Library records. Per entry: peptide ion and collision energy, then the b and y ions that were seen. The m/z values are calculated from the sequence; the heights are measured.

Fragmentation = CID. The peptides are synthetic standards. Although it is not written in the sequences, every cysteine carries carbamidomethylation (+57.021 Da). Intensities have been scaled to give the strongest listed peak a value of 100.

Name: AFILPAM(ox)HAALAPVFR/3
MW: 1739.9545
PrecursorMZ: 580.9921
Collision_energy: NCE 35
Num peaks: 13
219.1128 9 b2
259.6579 1 y4 2+
332.1969 18 b3
445.2809 13 b4
518.3085 8 y4
520.2733 5 b10 2+
589.3456 2 y5
612.3339 9 b12 2+
613.3708 2 b6
648.8477 100 y12 2+
702.4297 2 y6
705.3897 59 y13 2+
761.9318 58 y14 2+

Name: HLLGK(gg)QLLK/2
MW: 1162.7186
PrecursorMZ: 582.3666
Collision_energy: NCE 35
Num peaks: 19
251.1503 47 b2
260.1969 4 y2
364.2343 7 b3
373.2809 2 y3
396.2298 1 b6 2+
421.2558 2 b4
452.7718 2 b7 2+
457.2951 1 y7 2+
501.3395 5 y4
509.3138 9 b8 2+
513.8372 9 y8 2+
663.3937 4 b5
743.4774 3 y5
791.4523 4 b6
800.4988 38 y6
904.5363 8 b7
913.5829 100 y7
1017.6204 16 b8
1026.6670 16 y8

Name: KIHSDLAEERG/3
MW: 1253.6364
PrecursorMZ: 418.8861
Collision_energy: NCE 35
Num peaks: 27
190.1263 1 b3 2+
232.1404 4 y2
233.6423 2 b4 2+
242.1863 3 b2
245.6164 2 y4 2+
281.1350 15 y5 2+
291.1557 26 b5 2+
337.6770 8 y6 2+
347.6978 54 b6 2+
361.1830 44 y3
379.2452 14 b3
383.2163 79 b7 2+
395.1905 2 y7 2+
438.7065 4 y8 2+
447.7376 27 b8 2+
466.2773 1 b4
490.2256 100 y4
507.2360 9 y9 2+
512.2589 2 b9 2+
561.2627 62 y5
563.7780 16 y10 2+
581.3042 35 b5
590.3094 4 b10 2+
674.3468 13 y6
694.3882 10 b6
765.4254 3 b7
789.3737 2 y7

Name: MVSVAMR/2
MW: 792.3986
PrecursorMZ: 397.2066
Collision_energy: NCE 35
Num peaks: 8
231.1162 32 b2
306.1594 2 y2
318.1482 3 b3
377.1966 8 y3
417.2166 1 b4
476.2650 5 y4
563.2970 100 y5
662.3654 8 y6

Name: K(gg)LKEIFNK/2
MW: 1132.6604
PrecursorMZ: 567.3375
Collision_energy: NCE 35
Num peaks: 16
261.1557 35 y2
356.2292 42 b2
389.7265 4 y6 2+
408.2242 38 y3
437.2633 8 b6 2+
446.2686 3 y7 2+
484.3242 13 b3
494.2847 20 b7 2+
521.3082 49 y4
613.3668 29 b4
650.3508 34 y5
726.4509 63 b5
778.4457 65 y6
873.5193 100 b6
891.5298 18 y7
987.5622 60 b7

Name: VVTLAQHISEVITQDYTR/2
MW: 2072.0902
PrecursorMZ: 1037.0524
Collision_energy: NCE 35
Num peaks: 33
439.2299 13 y3
484.3130 3 b5
554.2569 9 y4
562.7828 2 y9 2+
612.3715 3 b6
682.3155 9 y5
731.3702 11 y12 2+
749.4304 22 b7
783.3632 38 y6
795.3995 2 y13 2+
817.9410 1 b15 2+
830.9181 7 y14 2+
862.5145 40 b8
887.4601 12 y15 2+
896.4472 30 y7
937.9839 25 y16 2+
949.5466 9 b9
987.5182 3 y17 2+
995.5156 23 y8
1078.5891 11 b10
1124.5582 14 y9
1177.6576 22 b11
1211.5902 100 y10
1290.7416 25 b12
1324.6743 51 y11
1391.7893 3 b13
1461.7333 52 y12
1519.8479 5 b14
1589.7919 16 y13
1634.8748 11 b15
1660.8290 10 y14
1797.9381 1 b16
1898.9858 2 b17

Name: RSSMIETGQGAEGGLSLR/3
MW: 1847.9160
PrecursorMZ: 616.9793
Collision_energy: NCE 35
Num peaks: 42
175.1190 2 y1
244.1404 2 b2
288.2030 18 y2
366.2060 4 y7 2+
375.2350 55 y3
401.7245 4 y8 2+
403.1973 7 b7 2+
430.2352 15 y9 2+
431.7080 7 b8 2+
462.2129 7 b4
488.3191 16 y4
494.2645 13 y10 2+
495.7373 25 b9 2+
522.7753 11 y11 2+
524.2480 56 b10 2+
545.3406 39 y5
559.7666 73 b11 2+
573.2991 21 y12 2+
575.2970 25 b5
602.3621 100 y6
624.2879 19 b12 2+
637.8204 5 y13 2+
652.7986 22 b13 2+
681.3093 26 b14 2+
694.3624 3 y14 2+
704.3396 31 b6
731.4046 64 y7
737.8514 82 b15 2+
759.8827 2 y15 2+
781.3674 38 b16 2+
802.4418 19 y8
803.3987 14 y16 2+
805.3873 21 b7
837.9094 20 b17 2+
859.4632 37 y9
862.4088 10 b8
987.5218 6 y10
990.4673 17 b9
1044.5432 3 y11
1047.4888 4 b10
1118.5259 5 b11
1145.5909 1 y12

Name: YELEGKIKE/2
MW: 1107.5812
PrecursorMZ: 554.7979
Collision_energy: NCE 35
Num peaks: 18
259.1708 1 y4 2+
276.1554 13 y2
293.1132 72 b2
389.2395 8 y3
406.1973 13 b3
408.7449 24 y7 2+
473.2662 11 y8 2+
481.2713 29 b8 2+
517.3344 4 y4
535.2399 14 b4
574.3559 38 y5
592.2613 1 b5
703.3985 32 y6
720.3563 12 b6
816.4825 100 y7
833.4404 25 b7
945.5251 4 y8
961.5353 11 b8

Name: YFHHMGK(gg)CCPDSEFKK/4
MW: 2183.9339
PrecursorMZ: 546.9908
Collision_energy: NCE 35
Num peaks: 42
213.4551 3 y5 3+
258.4445 2 b6 3+
275.2078 3 y2
276.1630 4 y4 2+
284.1483 5 y7 3+
293.1320 2 b4 2+
311.1390 8 b2
319.6790 17 y5 2+
358.6523 2 b5 2+
387.1630 1 b6 2+
392.5006 1 b8 3+
422.2762 10 y3
425.7189 9 y7 2+
445.8442 8 b9 3+
448.1979 6 b3
471.5481 4 y10 3+
478.1951 4 b10 3+
490.5552 4 y11 3+
505.7342 4 y8 2+
508.2320 4 b7 2+
516.5374 20 b11 3+
534.2354 19 y12 3+
579.9217 13 y13 3+
585.2568 9 b4
588.2473 3 b8 2+
625.6080 100 y14 3+
638.3508 16 y5
668.2626 21 b9 2+
674.6308 26 y15 3+
680.2834 3 b15 3+
706.8185 7 y10 2+
716.2973 2 b5
735.3292 11 y11 2+
753.3777 3 y6
773.3188 1 b6
774.3025 22 b11 2+
800.8495 4 y12 2+
817.8185 2 b12 2+
850.4305 6 y7
869.3789 4 y13 2+
882.3398 4 b13 2+
955.8740 7 b14 2+

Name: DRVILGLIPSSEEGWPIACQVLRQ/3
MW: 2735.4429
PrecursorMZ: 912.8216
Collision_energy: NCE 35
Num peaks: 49
303.1775 10 y2
402.2133 1 y6 2+
416.2616 8 y3
440.7844 1 b8 2+
484.2878 3 b4
515.3300 6 y4
542.8002 38 y9 2+
597.3719 4 b5
635.8399 6 y10 2+
643.3886 7 y5
654.3933 2 b6
664.3506 4 y11 2+
705.3854 3 b13 2+
728.8719 5 y12 2+
733.8961 3 b14 2+
767.4774 19 b7
793.3932 2 y13 2+
803.4193 18 y6
826.9358 90 b15 2+
836.9092 3 y14 2+
874.4564 27 y7
875.4622 20 b16 2+
880.5615 90 b8
928.9516 100 y16 2+
932.0042 11 b17 2+
967.5227 21 b18 2+
977.6143 1 b9
985.4937 22 y17 2+
987.5404 6 y8
1042.0356 1 y18 2+
1047.5381 10 b19 2+
1064.6462 3 b10
1070.5464 7 y19 2+
1084.5931 94 y9
1111.5674 9 b20 2+
1127.0885 4 y20 2+
1151.6783 2 b11
1161.1016 33 b21 2+
1183.6305 2 y21 2+
1217.6436 68 b22 2+
1270.6725 3 y10
1280.7208 3 b12
1295.6941 99 b23 2+
1311.2152 2 y23 2+
1327.6940 5 y11
1409.7634 4 b13
1456.7366 2 y12
1466.7849 5 b14
1652.8643 12 b15